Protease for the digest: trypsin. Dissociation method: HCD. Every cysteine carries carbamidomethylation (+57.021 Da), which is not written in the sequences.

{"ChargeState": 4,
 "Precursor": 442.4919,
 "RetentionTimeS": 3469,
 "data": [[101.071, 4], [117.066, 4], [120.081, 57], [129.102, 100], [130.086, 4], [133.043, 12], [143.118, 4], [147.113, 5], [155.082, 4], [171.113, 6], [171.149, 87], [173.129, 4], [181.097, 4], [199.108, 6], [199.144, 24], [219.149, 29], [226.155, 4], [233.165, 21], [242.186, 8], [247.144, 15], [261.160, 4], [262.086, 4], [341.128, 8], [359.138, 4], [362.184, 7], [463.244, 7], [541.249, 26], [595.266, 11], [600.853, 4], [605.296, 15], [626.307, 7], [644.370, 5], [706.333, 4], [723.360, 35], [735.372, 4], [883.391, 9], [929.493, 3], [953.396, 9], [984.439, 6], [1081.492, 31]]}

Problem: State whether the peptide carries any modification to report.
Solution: No, none to report.

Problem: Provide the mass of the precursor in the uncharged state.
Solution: The neutral mass is 1765.938 Da, from (m/z − 1.00728) × 4.

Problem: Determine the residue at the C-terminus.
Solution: Residue: lysine (K).

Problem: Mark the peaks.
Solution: y1+ +K (147.113), y3+ +CR (463.244), y4+ +Y (626.307), y5+ +P (723.360), y5++ (362.184), y6+ +C (883.391), y7+ +T (984.439), y8+ +P (1081.492), y8++ (541.249), y9++ +K (605.296), y11++ +FI (735.372), b2+ +VV (199.144), y1-H2O+ (129.102), y1-NH3+ (130.086), y5-NH3+ (706.333), a2+ (171.149), internal-PT-CO (171.113), internal-PT-H2O (181.097), internal-PT (199.108), internal-VF-CO (219.149), internal-KP (226.155), internal-FI-CO (233.165), internal-IK (242.186), internal-VF (247.144), internal-FI (261.160), internal-TC (262.086), internal-PTC-H2O (341.128), internal-PTC (359.138), immonium F (120.081), immonium C(cam) (133.043)

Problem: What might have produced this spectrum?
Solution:
1. VVVFIKPTCPYCRK | very strong, 99%

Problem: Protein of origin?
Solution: Glutaredoxin-1 (Glrx, Q9QUH0), residues 15 to 28.

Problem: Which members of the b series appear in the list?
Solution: b2.

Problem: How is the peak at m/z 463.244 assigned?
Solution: m/z 463.244 is identified as y3+, representing the last 3 residues (CRK), charge 1+.